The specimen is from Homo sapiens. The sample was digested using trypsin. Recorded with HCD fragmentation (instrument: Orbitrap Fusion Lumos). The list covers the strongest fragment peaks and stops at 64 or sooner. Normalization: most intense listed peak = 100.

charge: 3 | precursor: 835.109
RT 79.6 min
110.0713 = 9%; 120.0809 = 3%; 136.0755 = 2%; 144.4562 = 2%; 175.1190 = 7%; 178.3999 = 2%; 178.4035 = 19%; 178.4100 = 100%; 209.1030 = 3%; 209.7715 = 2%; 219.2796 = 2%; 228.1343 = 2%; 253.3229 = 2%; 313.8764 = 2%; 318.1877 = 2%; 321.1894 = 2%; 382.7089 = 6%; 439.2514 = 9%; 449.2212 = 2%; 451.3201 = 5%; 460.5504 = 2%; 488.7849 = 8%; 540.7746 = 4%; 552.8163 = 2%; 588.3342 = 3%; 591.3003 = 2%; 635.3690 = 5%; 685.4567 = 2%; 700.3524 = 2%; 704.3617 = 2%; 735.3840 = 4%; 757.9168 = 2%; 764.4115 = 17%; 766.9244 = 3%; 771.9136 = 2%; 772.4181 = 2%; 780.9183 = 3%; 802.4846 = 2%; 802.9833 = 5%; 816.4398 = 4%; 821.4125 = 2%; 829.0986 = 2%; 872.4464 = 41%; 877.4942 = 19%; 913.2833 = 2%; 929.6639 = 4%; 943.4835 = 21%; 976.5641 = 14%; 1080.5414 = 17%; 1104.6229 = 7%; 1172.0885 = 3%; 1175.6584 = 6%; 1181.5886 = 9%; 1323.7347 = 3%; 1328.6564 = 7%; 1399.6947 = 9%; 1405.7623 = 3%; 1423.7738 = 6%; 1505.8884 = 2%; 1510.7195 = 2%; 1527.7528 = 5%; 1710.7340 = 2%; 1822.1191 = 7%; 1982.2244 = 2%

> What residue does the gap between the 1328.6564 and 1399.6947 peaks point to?
It works out to 71.0383, which fits alanine (A) (residue mass 71.0371).

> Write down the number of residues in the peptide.
20 residues long.

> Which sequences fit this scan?
(tmtpro)-TTQELVQAFTHAPATLEADR
Assignment confidence: almost certain

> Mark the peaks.
110.0713 imm H | 120.0809 imm F | 175.1190 y_1 | 209.1030 HA internal | 228.1343 VQ internal | 540.7746 y_10^2+ | 591.3003 y_11^2+ | 635.3690 b_3 | 700.3524 y_13^2+ | 704.3617 y_6 | 764.4115 b_4 | 771.9136 b_11-18^2+ | 772.4181 b_11-18^2+ isotope | 780.9183 b_11^2+ | 816.4398 b_12^2+ | 829.0986 p-18^3+ | 872.4464 y_8 | 877.4942 b_5 | 943.4835 y_9 | 976.5641 b_6 | 1080.5414 y_10 | 1104.6229 b_7 | 1175.6584 b_8 | 1181.5886 y_11 | 1328.6564 y_12 | 1399.6947 y_13 | 1405.7623 b_10-18 | 1423.7738 b_10 | 1510.7195 y_14-17 | 1527.7528 y_14

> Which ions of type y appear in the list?
y1, y6, y8, y9, y10, y11, y12, y13 and y14.

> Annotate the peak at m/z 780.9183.
The ion b_11^2+ gives the peak at m/z 780.9183; it corresponds to the first 11 residues (TTQELVQAFTH), charge 2+.